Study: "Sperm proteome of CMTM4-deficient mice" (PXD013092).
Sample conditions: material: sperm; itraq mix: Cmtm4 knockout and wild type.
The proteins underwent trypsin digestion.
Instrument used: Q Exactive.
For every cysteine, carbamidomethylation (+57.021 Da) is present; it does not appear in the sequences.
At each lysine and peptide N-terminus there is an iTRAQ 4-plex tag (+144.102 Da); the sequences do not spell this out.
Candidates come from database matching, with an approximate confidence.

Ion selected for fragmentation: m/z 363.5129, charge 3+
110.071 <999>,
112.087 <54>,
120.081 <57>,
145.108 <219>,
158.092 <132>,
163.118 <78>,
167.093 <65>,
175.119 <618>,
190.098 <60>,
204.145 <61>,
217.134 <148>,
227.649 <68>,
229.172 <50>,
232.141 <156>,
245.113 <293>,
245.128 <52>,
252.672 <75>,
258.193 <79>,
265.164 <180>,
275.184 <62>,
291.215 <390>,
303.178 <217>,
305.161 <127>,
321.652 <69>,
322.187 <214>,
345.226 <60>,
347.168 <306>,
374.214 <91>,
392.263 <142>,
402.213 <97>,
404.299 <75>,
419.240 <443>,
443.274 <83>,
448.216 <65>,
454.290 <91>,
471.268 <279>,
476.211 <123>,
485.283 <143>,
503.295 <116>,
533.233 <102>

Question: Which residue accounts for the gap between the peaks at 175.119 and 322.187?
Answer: The spacing of 147.068 matches phenylalanine (F), whose residue mass is 147.068.

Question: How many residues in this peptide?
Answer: Its length is 8 residues.

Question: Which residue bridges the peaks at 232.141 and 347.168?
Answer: Taking the difference yields 115.027, in agreement with aspartate (D), residue mass 115.027.

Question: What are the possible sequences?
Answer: SDEGHPFR 0.99

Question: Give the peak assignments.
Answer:
y1: 175.119
y2: 322.187
y3: 419.240
b1: 232.141
b2: 347.168
b3: 476.211
b4: 533.233
y1-NH3: 158.092
y2-NH3: 305.161
y3-NH3: 402.213
a1: 204.145
a3: 448.216
PF-CO internal: 217.134
PF internal: 245.128
immonium H: 110.071
immonium R-NH3: 112.087
immonium F: 120.081
cleaved tag: 145.108

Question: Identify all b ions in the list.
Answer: b1, b2, b3 and b4.

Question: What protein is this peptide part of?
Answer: Reticulon-4 (Rtn4, Q99P72), residues 1037 to 1044.